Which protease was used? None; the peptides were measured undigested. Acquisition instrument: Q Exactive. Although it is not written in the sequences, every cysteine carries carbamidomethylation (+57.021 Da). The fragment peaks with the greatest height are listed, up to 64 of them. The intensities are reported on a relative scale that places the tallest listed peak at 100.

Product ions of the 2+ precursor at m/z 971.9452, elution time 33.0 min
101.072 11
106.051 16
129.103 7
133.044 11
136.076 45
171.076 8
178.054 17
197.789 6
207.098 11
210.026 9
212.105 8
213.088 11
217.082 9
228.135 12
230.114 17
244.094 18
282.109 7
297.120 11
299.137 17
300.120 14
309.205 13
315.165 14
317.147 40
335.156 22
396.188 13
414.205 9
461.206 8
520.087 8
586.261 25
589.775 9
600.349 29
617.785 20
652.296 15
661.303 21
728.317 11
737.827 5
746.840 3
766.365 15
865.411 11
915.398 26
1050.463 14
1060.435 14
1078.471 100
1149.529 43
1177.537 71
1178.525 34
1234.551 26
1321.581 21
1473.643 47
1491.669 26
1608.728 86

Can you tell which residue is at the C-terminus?
Serine (S).

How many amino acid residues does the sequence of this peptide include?
Its length is 18 residues.

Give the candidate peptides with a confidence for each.
EGNREPTMYVGSTSVQTS (confidence 0.99)

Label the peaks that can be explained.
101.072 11 imm Q
106.051 16 y1
129.103 7 ?
133.044 11 ?
136.076 45 imm Y
171.076 8 ?
178.054 17 ?
197.789 6 ?
207.098 11 y2
210.026 9 ?
212.105 8 internal QT-H2O
213.088 11 ?
217.082 9 ?
228.135 12 internal VQ
230.114 17 internal QT
244.094 18 ?
282.109 7 ?
297.120 11 ?
299.137 17 ?
300.120 14 ?
309.205 13 ?
315.165 14 internal SVQ
317.147 40 y3-H2O
335.156 22 y3
396.188 13 ?
414.205 9 ?
461.206 8 ?
520.087 8 ?
586.261 25 b5
589.775 9 ?
600.349 29 ?
617.785 20 b11^2
652.296 15 b12-H2O^2
661.303 21 b12^2
728.317 11 ?
737.827 5 ?
746.840 3 ?
766.365 15 y8
865.411 11 y9
915.398 26 b8
1050.463 14 ?
1060.435 14 b9-H2O
1078.471 100 b9
1149.529 43 ?
1177.537 71 b10
1178.525 34 ?
1234.551 26 b11
1321.581 21 b12
1473.643 47 ?
1491.669 26 b14-H2O
1608.728 86 b15

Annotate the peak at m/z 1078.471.
m/z 1078.471 is due to b9, that is, the first 9 residues (EGNREPTMY), charge 1+.